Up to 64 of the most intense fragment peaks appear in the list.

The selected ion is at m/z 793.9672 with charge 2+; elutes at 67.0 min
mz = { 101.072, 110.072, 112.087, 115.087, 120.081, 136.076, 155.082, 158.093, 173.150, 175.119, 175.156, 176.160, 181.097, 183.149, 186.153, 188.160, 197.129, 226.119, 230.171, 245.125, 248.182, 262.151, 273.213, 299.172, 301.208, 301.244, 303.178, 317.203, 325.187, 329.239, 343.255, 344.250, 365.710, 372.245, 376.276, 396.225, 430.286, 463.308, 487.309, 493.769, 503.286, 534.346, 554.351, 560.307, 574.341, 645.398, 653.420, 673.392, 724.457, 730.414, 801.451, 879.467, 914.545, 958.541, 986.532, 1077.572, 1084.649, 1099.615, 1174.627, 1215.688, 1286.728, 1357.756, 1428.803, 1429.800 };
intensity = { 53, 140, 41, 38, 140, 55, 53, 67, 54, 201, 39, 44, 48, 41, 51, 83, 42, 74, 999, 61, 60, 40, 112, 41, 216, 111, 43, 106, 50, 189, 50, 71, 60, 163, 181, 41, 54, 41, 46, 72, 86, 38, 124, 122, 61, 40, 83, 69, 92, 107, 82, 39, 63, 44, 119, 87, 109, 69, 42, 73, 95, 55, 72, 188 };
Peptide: (tmt)-AAMGLGAQGLILSR, 99%
Elemental formula: C66[13C]4H124N19[15N]O19S
Theoretical neutral mass: 1585.9177 Da
Error: +1.4 ppm
Matched intensity: 52%
Backbone bonds with an ion: 11 of 13
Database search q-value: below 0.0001
Species: Mus musculus
Measured neutral mass: 1585.920 Da
Stretches of unproven order: Q8-G9
Matched peaks: 230.171 whole tag | 301.208 b1 | 175.119 y1 | 372.245 b2 | 560.307 b4 | 986.532 b9 | 273.213 a1 | 1084.649 y11 | 730.414 b6 | 1286.728 y13 | 503.286 b3 | 801.451 b7 | 1215.688 y12 | 344.250 a2 | 673.392 b5 | 1099.615 b10 | 158.093 y1-17 | 914.545 y9 | 245.125 y2-17 | 101.072 Imm-Q | 958.541 a9 | 299.172 internal-QGL | 112.087 Imm-R-17 | 645.398 a5 | 262.151 y2

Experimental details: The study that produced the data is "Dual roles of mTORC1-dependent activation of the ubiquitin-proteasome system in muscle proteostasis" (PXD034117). The sample was sourced from Mus musculus. Conditions of this sample: material: skeletal muscle. Digestion was done with trypsin. The mass spectrometer was Q Exactive HF.